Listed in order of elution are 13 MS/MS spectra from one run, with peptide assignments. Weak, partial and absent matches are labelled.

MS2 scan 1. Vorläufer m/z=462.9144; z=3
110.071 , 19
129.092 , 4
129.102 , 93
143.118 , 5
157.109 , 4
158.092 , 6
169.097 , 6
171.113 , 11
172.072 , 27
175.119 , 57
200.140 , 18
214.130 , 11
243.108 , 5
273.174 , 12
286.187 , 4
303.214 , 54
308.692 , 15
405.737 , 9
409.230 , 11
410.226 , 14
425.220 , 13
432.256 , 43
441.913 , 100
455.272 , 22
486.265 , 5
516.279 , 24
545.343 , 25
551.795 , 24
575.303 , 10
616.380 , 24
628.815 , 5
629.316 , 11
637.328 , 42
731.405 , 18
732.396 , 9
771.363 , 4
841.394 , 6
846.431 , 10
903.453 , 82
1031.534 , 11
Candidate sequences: {"IGNAKGDDALEKR": "99%"}
Chemical formula: C57H99N19O21 | Theoretical neutral mass: 1385.7263 Da | Observed mass: 1385.721 Da
Interpreted peaks: y8 903.453 | y1 175.119 | y2 303.214 | y3 432.256 | y12^2+ 637.328 | internal GN 172.072 | y4 545.343 | y5 616.380 | y9^2+ 516.279 | y10^2+ 551.795 | internal AK 200.140 | y6 731.405 | y5^2+ 308.692 | y12^3+ 425.220 | y4^2+ 273.174 | b2 171.113 | y7 846.431 | y1-17 158.092 | internal GNA 243.108 | y12-17^2+ 628.815 | a2 143.118 | b8 771.363 | y1-18 157.109 | y2-17 286.187

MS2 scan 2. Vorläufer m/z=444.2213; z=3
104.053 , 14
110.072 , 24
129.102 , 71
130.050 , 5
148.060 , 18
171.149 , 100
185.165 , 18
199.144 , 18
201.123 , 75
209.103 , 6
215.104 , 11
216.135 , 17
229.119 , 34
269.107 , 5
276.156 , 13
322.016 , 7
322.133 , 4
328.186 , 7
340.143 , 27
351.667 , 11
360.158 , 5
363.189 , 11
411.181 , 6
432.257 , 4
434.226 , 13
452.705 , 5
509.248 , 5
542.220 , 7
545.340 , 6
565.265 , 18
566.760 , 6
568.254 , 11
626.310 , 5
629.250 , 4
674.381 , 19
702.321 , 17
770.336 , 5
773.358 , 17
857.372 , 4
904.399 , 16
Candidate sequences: {"VVDLMAHMASKE": "99%"}
Chemical formula: C56H95N15O18S2 | Theoretical neutral mass: 1329.6421 Da | Observed mass: 1329.642 Da
Interpreted peaks: a2 171.149 | internal DL-28 201.123 | internal DL 229.119 | internal MAH 340.143 | imm. H 110.072 | b2 199.144 | y1 148.060 | y5 565.265 | y6 702.321 | y7 773.358 | internal SK 216.135 | y8 904.399 | imm. M 104.053 | y2 276.156 | y4 434.226 | internal VD 215.104 | y3 363.189 | y6^2+ 351.667 | internal VDL 328.186 | y4-17^2+ 209.103 | internal AHMA 411.181 | y10^2+ 566.760 | y9^2+ 509.248 | internal HM 269.107 | y8^2+ 452.705 | internal DLM 360.158 | y1-18 130.050

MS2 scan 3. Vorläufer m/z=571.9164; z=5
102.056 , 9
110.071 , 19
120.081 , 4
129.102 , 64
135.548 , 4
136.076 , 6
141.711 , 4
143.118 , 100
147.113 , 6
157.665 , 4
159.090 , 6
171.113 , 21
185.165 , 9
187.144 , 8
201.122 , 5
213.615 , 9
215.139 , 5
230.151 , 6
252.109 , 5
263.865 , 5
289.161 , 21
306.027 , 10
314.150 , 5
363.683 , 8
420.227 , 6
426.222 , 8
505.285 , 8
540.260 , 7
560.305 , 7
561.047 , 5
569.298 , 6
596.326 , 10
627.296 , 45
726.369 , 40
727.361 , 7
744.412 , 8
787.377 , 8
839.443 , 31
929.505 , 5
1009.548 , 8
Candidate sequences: {"GILTKEDAELAVKHNVQGIIVSNHGGR": "90%"}
Chemical formula: C123H207N39O39 | Theoretical neutral mass: 2854.5413 Da | Observed mass: 2854.546 Da
Interpreted peaks: a2 143.118 | y6 627.296 | y7 726.369 | y8 839.443 | y3 289.161 | b2 171.113 | imm. H 110.071 | y4^2+ 213.615 | imm. E 102.056 | b14-18^2+ 744.412 | y4 426.222 | y7^2+ 363.683 | y10^2+ 505.285 | internal LT-28 187.144 | y10 1009.548 | y11-18^2+ 560.305 | y5 540.260 | y8^2+ 420.227 | internal TK 230.151 | y6^2+ 314.150 | internal HN 252.109 | internal LT 215.139

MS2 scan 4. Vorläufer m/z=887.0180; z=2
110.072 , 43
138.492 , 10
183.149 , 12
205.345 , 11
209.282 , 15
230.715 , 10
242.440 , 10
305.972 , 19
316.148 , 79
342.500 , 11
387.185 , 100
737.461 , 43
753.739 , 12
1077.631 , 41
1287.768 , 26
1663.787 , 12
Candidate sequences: {"SDIAVPIPKDHQVLIK": "90%"}
Chemical formula: C81H137N21O23 | Theoretical neutral mass: 1772.0196 Da | Observed mass: 1772.021 Da
Interpreted peaks: b4 387.185 | b3 316.148 | imm. H 110.072 | y6 737.461 | y9 1077.631 | y11 1287.768

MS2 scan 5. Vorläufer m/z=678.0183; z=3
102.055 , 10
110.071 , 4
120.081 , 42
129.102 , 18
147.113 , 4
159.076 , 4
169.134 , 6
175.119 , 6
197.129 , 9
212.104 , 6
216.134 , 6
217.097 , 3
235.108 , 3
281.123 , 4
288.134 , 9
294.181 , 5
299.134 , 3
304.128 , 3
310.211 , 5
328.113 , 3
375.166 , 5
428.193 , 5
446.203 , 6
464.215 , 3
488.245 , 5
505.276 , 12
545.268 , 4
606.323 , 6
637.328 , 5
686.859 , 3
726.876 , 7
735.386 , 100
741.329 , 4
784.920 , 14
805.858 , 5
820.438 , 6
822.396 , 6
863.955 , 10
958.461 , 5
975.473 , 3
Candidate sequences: {"ASFSAVPVLANPAATSGC[Carbamidomethyl]RR": "99%"}
Chemical formula: C86H142N28O27S | Theoretical neutral mass: 2031.0320 Da | Observed mass: 2031.033 Da
Interpreted peaks: y14^2+ 735.386 | imm. F 120.081 | y15^2+ 784.920 | y17^2+ 863.955 | b3-18 288.134 | internal VP 197.129 | y14-17^2+ 726.876 | y16^2+ 820.438 | b5-18 446.203 | internal VP-28 169.134 | y1 175.119 | internal NP 212.104 | b4-18 375.166 | y9^2+ 488.245 | y12^2+ 637.328 | internal PVL 310.211 | y9-17 958.461 | b2 159.076 | y10^2+ 545.268 | b5 464.215 | internal SF-18 217.097 | internal SF 235.108 | y9 975.473 | y13^2+ 686.859

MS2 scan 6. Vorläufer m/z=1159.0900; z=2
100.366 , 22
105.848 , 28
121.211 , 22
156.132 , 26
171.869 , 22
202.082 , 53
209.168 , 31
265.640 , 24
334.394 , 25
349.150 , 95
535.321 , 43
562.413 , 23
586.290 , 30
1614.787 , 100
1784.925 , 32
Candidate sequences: {"SNFIAAVSVQAAGTQSSYPYKK": "60%"}
Observed mass: 2316.165 Da
Interpreted peaks: y15 1614.787 | b3 349.150 | b2 202.082 | y4 535.321 | y17 1784.925 | b6-18 586.290

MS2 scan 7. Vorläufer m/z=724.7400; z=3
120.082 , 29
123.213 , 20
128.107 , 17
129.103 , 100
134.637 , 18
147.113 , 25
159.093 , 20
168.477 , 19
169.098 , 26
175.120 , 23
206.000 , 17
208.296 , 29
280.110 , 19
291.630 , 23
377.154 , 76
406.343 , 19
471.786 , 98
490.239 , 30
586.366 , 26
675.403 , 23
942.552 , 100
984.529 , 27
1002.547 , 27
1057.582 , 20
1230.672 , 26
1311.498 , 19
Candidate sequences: {"KGSLLIDSSTIDPAVSKELAK": "90%"}
Chemical formula: C95H166N24O33 | Theoretical neutral mass: 2171.2049 Da | Observed mass: 2171.198 Da
Interpreted peaks: y9 942.552 | y1-18 129.103 | y9^2+ 471.786 | b10 1002.547 | b10-18 984.529 | b2-17 169.098 | b12 1230.672 | y1 147.113 | y6 675.403 | y10 1057.582

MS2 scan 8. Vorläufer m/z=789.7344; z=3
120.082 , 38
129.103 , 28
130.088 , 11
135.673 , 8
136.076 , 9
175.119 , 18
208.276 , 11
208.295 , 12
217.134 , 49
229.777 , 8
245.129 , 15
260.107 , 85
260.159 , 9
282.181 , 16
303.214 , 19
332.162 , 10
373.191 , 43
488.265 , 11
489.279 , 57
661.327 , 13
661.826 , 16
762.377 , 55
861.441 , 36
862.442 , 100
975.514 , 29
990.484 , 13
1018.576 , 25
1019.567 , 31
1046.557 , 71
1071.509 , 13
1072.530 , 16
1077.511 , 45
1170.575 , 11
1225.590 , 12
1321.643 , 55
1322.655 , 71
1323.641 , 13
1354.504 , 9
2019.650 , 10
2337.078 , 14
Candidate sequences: {"TREIFTNLAPFSEVSADGEKR": "99%"}
Chemical formula: C103H163N29O35 | Theoretical neutral mass: 2366.1866 Da | Observed mass: 2366.181 Da
Interpreted peaks: b7 862.442 | b9 1046.557 | y12 iso1 1322.655 | y4 489.279 | y12 1321.643 | y7 762.377 | internal PF-28 217.134 | y10 1077.511 | imm. F 120.082 | y8 861.441 | b8 975.514 | y2 303.214 | y1 175.119 | internal LAP 282.181 | y12^2+ iso1 661.826 | internal PF 245.129 | y9 990.484 | y12^2+ 661.327 | b8^2+ 488.265 | internal PFS 332.162

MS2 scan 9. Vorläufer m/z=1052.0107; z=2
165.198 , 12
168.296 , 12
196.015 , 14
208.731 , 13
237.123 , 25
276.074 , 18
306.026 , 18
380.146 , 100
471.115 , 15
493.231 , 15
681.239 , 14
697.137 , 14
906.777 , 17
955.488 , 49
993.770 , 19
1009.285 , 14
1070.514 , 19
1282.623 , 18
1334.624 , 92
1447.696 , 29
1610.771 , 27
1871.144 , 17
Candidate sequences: {"TYDLYITYDKYYQTPR": "90%"}
Chemical formula: C99H139N21O30 | Theoretical neutral mass: 2101.9997 Da | Observed mass: 2102.007 Da
Interpreted peaks: b3 380.146 | y10 1334.624 | y7 955.488 | y11 1447.696 | y12 1610.771 | a2 237.123 | y8 1070.514

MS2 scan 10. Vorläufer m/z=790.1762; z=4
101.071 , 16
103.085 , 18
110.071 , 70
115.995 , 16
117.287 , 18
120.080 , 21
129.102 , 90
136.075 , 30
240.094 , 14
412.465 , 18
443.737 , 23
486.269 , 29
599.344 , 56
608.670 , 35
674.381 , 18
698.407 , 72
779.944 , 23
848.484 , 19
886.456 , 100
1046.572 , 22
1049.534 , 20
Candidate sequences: {"RLTDLVKEYDLIVHQLATYPDVNNSIK": "90%"}
Chemical formula: C142H229N37O44 | Theoretical neutral mass: 3156.6819 Da | Observed mass: 3156.676 Da
Interpreted peaks: y8 886.456 | y1-18 129.102 | b6 698.407 | imm. H 110.071 | b5 599.344 | b15^3+ 608.670 | imm. Y 136.075 | b4 486.269 | y8^2+ 443.737 | b13^2+ 779.944 | b18-17^2+ 1046.572 | y9 1049.534 | b14^2+ 848.484 | y6 674.381 | imm. Q 101.071

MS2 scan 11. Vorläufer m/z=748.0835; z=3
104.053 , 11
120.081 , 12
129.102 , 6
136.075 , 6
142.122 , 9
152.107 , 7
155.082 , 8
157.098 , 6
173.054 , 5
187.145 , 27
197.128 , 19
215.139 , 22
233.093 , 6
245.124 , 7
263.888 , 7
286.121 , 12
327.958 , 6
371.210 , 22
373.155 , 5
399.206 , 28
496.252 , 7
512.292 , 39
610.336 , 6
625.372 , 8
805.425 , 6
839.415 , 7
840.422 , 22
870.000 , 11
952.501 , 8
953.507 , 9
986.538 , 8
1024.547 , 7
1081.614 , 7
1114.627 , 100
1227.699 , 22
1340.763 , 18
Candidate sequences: {"ITMSAPGMILLPVIMERLEK": "90%"}
Chemical formula: C100H176N24O27S3 | Theoretical neutral mass: 2241.2299 Da | Observed mass: 2241.229 Da
Interpreted peaks: y9 1114.627 | internal PGMIL 512.292 | internal PGMI 399.206 | a2 187.145 | b2 215.139 | y10 1227.699 | b2-18 197.128 | internal PGM 286.121 | imm. M 104.053 | y15^2+ 870.000 | internal PGMILL 625.372 | internal PG 155.082 | y1-18 129.102 | y6 805.425 | internal TM 233.093

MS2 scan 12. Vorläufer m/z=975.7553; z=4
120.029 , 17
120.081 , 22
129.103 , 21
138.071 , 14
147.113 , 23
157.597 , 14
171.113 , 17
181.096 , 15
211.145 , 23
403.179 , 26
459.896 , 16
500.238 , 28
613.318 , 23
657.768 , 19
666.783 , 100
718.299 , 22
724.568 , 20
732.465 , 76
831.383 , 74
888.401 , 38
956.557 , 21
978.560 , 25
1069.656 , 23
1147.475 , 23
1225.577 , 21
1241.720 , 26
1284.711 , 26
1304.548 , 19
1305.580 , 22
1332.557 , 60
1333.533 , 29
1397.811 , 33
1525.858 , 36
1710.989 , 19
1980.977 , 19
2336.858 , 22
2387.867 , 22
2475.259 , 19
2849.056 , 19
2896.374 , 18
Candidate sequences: {"RMDGGSGGLGSGDNAPTTEALFVALGAGVTALSHPLLYVK": "90%"}
Chemical formula: C171H275N47O55S | Theoretical neutral mass: 3898.9887 Da | Observed mass: 3898.992 Da
Interpreted peaks: b15^2+ 666.783 | y6 732.465 | b9 831.383 | b15 1332.557 | b10 888.401 | y15 1525.858 | y13 1397.811 | internal PTTEA 500.238 | b3 403.179 | y25^2+ 1284.711 | y11 1241.720 | y19^2+ 978.560 | internal PL 211.145 | internal PTTEAL 613.318 | b13 1147.475 | y1 147.113 | y9 1069.656 | imm. F 120.081 | b8 718.299 | y8 956.557 | y1-18 129.103 | b15-18^2+ 657.768 | internal GL 171.113

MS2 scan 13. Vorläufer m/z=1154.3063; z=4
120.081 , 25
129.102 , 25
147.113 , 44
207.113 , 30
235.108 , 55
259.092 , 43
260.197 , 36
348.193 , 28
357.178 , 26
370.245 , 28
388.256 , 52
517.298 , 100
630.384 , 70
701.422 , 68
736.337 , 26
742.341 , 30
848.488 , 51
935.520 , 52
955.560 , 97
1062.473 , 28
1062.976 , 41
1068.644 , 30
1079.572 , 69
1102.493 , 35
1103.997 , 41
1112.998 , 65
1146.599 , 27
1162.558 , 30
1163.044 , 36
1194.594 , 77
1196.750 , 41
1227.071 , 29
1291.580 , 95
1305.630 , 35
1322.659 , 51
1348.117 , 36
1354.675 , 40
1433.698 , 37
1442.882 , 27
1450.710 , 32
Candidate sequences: {"SFILEEHMDKINSC[Carbamidomethyl]FSANTVEEIIENLQQDGSSFALEQLK": "99%"}
Chemical formula: C200H313N51O70S2 | Theoretical neutral mass: 4613.1942 Da | Observed mass: 4613.196 Da
Interpreted peaks: y4 517.298 | b22^2+ 1291.580 | y11 1194.594 | y5 630.384 | y10 1079.572 | y6 701.422 | b19^2+ 1112.998 | b2 235.108 | y3 388.256 | y8 935.520 | y7 848.488 | y12 1322.659 | y1 147.113 | internal EE 259.092 | b18^2+ iso1 1062.976 | b19-18^2+ 1103.997 | y13-17 1433.698 | y2 260.197 | b23^2+ 1348.117 | y12-17 1305.630 | b9 1102.493 | y13 1450.710 | b19^3+ 742.341 | b20^2+ 1162.558 | a2 207.113 | b21^2+ 1227.071 | b3 348.193 | b18^2+ 1062.473 | y3-18 370.245 | internal IEN 357.178 | y1-18 129.102 | imm. F 120.081
Likely also present: NFDFEDVFVKIPQAIAQLSK, charge 2, m/z 1155.11; its peaks: y9 955.560 | y10 1068.644 | b11 1354.675 | y13 1442.882

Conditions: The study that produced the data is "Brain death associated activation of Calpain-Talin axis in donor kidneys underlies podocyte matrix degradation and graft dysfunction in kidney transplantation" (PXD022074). Sample from Homo sapiens. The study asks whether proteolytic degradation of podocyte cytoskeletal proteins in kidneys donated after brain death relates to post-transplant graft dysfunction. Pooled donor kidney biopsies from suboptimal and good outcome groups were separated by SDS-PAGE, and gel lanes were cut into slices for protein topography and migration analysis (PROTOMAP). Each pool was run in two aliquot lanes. Conditions of this sample: run type: fraction series; material: kidney cortex biopsy, pooled; fraction: gel slice 16. Digest: trypsin. Acquired on Q Exactive HF.